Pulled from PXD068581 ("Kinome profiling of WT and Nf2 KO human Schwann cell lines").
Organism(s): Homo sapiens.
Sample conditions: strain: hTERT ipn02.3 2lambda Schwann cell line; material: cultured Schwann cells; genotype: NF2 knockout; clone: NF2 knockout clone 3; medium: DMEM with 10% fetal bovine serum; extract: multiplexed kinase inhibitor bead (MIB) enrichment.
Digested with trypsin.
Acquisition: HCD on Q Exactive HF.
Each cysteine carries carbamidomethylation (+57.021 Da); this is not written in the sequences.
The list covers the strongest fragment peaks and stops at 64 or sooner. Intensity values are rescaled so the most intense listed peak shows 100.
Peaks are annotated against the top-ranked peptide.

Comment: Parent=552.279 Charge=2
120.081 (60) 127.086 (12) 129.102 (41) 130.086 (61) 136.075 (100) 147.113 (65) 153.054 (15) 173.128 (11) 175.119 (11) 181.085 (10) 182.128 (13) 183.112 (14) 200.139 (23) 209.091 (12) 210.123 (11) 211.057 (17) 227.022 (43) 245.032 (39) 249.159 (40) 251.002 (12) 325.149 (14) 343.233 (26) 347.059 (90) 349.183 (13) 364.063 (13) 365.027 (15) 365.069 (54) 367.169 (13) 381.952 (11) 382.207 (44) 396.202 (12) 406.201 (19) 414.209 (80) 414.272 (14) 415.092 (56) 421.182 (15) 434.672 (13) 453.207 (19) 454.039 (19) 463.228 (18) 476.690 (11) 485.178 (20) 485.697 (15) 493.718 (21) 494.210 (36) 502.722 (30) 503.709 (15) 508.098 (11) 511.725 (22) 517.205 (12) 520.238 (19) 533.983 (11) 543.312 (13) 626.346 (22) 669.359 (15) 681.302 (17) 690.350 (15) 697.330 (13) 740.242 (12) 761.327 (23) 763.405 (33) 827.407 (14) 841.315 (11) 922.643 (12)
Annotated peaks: 147.113 y1 +K; 343.233 y3 +PV; 414.272 y4 +A; 543.312 y5 +E; 690.350 y6 +M[Oxidation]; 827.407 y7 +H; 414.209 b3 +YLH; 761.327 b6 +M[Oxidation]EA; 129.102 y1-H2O; 130.086 y1-NH3; 626.346 y6-CH4SO; 763.405 y7-CH4SO; 396.202 b3-H2O; 697.330 b6-CH4SO; 249.159 a2; 485.178 HM[Oxidation]EA internal; 136.075 Y immonium
Candidates: {"YLHM[Oxidation]EAPVK": "99%"}
Formula: C50H78N12O14S
Calculated monoisotopic mass: 1102.5481 Da
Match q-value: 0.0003
Organism: Homo sapiens
Neutral mass: 1102.543 Da
Termini: one end was not made by the enzyme
Stretches of unproven order: Y1-L2, P7-V8